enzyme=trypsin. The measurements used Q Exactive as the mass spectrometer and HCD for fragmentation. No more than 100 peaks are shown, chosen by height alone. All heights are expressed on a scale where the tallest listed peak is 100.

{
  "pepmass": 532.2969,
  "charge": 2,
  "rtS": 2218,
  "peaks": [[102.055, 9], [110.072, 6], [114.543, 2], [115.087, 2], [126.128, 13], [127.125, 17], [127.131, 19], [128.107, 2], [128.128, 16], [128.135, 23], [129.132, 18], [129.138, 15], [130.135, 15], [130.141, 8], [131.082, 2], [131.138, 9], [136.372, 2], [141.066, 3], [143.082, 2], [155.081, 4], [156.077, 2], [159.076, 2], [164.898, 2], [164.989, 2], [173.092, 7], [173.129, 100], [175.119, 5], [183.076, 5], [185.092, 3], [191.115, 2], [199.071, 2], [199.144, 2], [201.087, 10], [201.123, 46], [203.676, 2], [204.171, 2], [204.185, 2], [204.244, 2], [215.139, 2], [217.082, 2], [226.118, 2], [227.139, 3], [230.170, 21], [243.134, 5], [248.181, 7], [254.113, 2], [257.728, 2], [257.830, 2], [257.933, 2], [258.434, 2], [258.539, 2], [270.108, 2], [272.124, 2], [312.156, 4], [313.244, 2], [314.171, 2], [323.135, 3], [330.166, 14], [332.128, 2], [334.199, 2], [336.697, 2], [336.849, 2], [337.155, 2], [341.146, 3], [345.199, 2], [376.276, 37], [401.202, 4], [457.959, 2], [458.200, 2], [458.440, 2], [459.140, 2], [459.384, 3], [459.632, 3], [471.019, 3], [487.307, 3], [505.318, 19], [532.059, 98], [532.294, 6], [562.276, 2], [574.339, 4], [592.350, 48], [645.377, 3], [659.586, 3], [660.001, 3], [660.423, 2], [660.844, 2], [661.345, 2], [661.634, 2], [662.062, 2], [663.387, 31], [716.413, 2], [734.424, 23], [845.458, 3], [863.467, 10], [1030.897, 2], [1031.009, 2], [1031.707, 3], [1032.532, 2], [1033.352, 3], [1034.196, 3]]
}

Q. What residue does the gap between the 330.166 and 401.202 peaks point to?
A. A gap of 71.036 fits alanine (A), residue mass 71.037.

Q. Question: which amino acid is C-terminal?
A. Residue: lysine (K).

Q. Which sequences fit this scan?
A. SLEAASEK(tmt)
Probability correct: 99%
Alternative assignments: none

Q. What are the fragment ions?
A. imm. E 102.055 | int(AA-CO) 115.087 | reporter 126.128 | reporter 127.125 | reporter 127.131 | reporter 128.128 | reporter 128.135 | reporter 129.132 | reporter 129.138 | reporter 130.135 | reporter 130.141 | int(AS-CO) 131.082 | reporter 131.138 | int(AS-H2O) 141.066 | int(AA) 143.082 | int(AS) 159.076 | int(EA-CO) 173.092 | a2 173.129 | int(EA-H2O) 183.076 | int(SE-H2O) 199.071 | int(EA) 201.087 | b2 201.123 | int(LE-CO) 215.139 | int(SE) 217.082 | tag ion 230.170 | int(LE) 243.134 | int(EAA-H2O) 254.113 | int(EAA) 272.124 | b3-H2O 312.156 | int(LEA) 314.171 | b3 330.166 | y1 376.276 | b4 401.202 | y2-H2O 487.307 | y2 505.318 | precursor++ 532.294 | y3-H2O 574.339 | y3 592.350 | y4-H2O 645.377 | y4 663.387 | y5-H2O 716.413 | y5 734.424 | y6-H2O 845.458 | y6 863.467

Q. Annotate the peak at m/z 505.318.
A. The peak at m/z 505.318 is the ion y2, which here means the last 2 residues (EK), charge 1+.

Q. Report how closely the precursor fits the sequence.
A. Calc. m/z 532.2953, error +3.1 ppm.

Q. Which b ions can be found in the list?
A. b2, b3 and b4.